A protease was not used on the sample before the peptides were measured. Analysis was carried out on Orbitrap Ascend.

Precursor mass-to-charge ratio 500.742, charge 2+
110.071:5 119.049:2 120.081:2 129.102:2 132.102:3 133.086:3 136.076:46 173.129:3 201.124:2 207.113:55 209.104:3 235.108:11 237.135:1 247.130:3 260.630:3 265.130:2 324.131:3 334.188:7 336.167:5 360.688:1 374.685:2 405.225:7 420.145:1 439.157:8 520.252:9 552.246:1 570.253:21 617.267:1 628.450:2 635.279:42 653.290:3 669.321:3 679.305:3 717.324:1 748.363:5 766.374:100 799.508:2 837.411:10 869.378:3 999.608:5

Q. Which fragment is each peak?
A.
| m/z | ion |
|---|---|
| 132.102 | y1 |
| 247.130 | y2 |
| 570.253 | y5 |
| 669.321 | y6 |
| 766.374 | y7 |
| 837.411 | y8 |
| 235.108 | b2 |
| 869.378 | b8 |
| 552.246 | y5-H2O |
| 748.363 | y7-H2O |
| 374.685 | y7-H2O^2+ |
| 207.113 | a2 |
| 209.104 | int HA |
| 237.135 | int VH |
| 324.131 | int HAD |
| 334.188 | int PVH |
| 405.225 | int APVH |
| 439.157 | int HADD |
| 520.252 | int PVHAD |
| 635.279 | int PVHADD |
| 110.071 | immonium H |
| 136.076 | immonium Y |

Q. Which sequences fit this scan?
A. YAPVHADDL
Match confidence: secure

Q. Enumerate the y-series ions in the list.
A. y1, y2, y5, y6, y7 and y8.

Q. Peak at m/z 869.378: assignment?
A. The peak at m/z 869.378 comes from b8, that is, the first 8 residues (YAPVHADD), charge 1+.

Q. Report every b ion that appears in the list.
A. b2 and b8.

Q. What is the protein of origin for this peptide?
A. Solute carrier family 12 member 2 (SLC12A2, P55011), residues 855 to 863.